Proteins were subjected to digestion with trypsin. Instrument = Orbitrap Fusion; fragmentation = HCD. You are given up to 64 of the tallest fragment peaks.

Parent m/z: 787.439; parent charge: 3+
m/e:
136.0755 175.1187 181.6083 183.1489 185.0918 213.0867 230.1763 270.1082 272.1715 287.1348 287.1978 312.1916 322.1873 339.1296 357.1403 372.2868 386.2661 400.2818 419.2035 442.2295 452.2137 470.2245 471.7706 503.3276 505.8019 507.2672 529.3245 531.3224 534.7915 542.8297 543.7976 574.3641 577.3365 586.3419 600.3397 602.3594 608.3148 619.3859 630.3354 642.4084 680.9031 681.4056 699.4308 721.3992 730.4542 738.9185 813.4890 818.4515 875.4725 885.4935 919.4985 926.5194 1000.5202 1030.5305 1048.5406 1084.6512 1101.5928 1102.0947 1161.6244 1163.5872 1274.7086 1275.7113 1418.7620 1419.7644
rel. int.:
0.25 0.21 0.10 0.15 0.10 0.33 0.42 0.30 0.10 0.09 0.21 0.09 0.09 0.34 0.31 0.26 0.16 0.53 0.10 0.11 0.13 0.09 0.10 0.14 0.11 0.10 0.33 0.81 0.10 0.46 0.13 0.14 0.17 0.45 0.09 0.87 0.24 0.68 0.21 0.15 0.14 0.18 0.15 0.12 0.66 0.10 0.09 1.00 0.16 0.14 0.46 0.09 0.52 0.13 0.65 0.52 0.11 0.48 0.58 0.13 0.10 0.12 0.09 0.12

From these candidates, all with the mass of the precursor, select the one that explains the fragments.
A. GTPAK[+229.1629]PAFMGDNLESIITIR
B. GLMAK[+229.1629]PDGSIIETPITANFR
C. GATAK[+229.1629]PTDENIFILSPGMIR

B (GLMAK[+229.1629]PDGSIIETPITANFR).

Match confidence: very strong
Explained peaks: 175.1187: y1, 270.1082: internal-PDG, 287.1348: internal-TAN, 312.1916: internal-TPI, 322.1873: y2, 357.1403: internal-PDGS, 419.2035: y3-17, 470.2245: internal-PDGSI, 471.7706: b7^2+, 507.2672: y4, 534.7915: b9-18^2+, 543.7976: b9^2+, 600.3397: b10^2+, 608.3148: y5, 721.3992: y6, 730.4542: b5, 818.4515: y7, 919.4985: y8, 1030.5305: y9-18, 1048.5406: y9, 1161.6244: y10, 1274.7086: y11, 1275.7113: y11 M+1, 1418.7620: y13, 1419.7644: y13 M+1